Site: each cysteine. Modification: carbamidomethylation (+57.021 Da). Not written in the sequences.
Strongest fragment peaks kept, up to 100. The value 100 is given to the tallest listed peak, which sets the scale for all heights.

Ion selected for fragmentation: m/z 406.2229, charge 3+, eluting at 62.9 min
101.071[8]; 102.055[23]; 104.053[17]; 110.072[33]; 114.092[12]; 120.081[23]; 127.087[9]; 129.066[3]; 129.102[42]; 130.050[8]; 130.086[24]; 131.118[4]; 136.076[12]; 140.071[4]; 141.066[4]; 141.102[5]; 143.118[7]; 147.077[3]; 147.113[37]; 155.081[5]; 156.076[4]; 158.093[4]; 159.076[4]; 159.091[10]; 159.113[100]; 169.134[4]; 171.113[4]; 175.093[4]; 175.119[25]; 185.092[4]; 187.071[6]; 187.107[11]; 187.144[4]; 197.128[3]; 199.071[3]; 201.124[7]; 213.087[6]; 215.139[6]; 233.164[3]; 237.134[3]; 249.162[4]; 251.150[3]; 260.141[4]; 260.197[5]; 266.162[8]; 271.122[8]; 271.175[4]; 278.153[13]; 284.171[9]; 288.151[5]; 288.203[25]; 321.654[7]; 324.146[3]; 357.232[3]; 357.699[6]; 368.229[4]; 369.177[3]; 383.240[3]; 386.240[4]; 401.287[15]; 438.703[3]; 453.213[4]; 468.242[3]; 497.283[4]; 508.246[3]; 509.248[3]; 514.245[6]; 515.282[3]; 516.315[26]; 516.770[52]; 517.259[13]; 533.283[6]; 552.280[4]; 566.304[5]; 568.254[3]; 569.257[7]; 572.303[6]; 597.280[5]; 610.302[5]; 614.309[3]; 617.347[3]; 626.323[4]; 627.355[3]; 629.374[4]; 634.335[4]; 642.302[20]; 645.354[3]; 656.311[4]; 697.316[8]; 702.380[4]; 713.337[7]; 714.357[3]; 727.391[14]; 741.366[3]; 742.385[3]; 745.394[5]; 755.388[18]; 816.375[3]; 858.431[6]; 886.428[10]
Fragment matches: 175.119 y1 +R, 288.203 y2 +I, 401.287 y3 +L, 516.315 y4 +D, 645.354 y5 +E, 702.380 y6 +G, 386.240 b4, 515.282 b5 +E, 572.303 b6 +G, 816.375 b8 +ED, 158.093 y1-NH3, 271.175 y2-NH3, 141.102 b3-H2O++, 368.229 b4-H2O, 102.055 imm E
First choice: KLGSEGEDLIR (confidence 90%)
PTMs: none
Chemical formula: C51H89N15O19
Precursor error: +0.8 ppm
Explained intensity: 16%
Protein match: Neutral amino acid transporter A (SLC1A4, P43007)
Location: 239-249
Measured neutral mass: 1215.647 Da
Order not shown by the fragments: K1-S4

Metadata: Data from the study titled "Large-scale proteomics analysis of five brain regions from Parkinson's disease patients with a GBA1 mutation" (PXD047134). Sample source (organism): Homo sapiens. Conditions of this sample: material: brain tissue; clinical group: idiopathic Parkinson's disease. The proteins underwent trypsin digestion. Instrument: Q Exactive HF, HCD.